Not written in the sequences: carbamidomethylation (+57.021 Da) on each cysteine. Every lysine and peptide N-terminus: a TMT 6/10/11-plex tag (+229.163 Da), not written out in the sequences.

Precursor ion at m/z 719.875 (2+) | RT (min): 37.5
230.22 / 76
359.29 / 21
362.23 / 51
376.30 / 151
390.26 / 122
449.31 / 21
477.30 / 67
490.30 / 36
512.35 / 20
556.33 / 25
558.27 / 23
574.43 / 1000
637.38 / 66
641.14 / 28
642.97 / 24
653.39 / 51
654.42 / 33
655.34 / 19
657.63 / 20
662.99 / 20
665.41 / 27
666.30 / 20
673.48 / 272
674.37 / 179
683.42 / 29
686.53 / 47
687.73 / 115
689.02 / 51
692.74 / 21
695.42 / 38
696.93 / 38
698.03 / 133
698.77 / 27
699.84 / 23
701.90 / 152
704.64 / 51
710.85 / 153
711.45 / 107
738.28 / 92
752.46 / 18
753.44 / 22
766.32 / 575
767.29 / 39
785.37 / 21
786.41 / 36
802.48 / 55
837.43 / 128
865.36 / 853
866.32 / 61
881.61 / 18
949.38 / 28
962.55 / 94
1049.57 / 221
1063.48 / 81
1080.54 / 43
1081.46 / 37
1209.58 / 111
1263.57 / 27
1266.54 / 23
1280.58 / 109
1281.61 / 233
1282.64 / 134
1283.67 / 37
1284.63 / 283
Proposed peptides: {"CSCEVPTK": "very strong, 99%"}
Modifications: only the fixed ones | Chemical formula: C54[13C]8H105N13[15N]2O19S2 | Matched intensity: 59% | Bond coverage: 6 of 7 | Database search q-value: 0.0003 | Protein match: Mitochondrial ribonuclease P catalytic subunit (PRORP, O15091) | Location: 568-575 | Taxon: Homo sapiens | Precursor neutral mass: 1437.735 Da
Peak assignments: y3 = 574.43 | b5 = 865.36 | b4 = 766.32 | y4 = 673.48 | y7 = 1049.57 | p-18^2+ = 710.85 | y1 = 376.30 | a5 = 837.43 | b1 = 390.26 | y6 = 962.55 | b7 = 1063.48 | b3 = 637.38 | b5 isotope = 866.32 | y5 = 802.48 | a1 = 362.23 | b4 isotope = 767.29 | y3-18 = 556.33 | a2 = 449.31 | y1-17 = 359.29

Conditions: Organism(s): Homo sapiens. The sample: fraction: 18. The proteins had been digested by trypsin. Instrument = Orbitrap Fusion Lumos; fragmentation = CID. Fragments were measured at unit resolution, so match them within 0.5 m/z.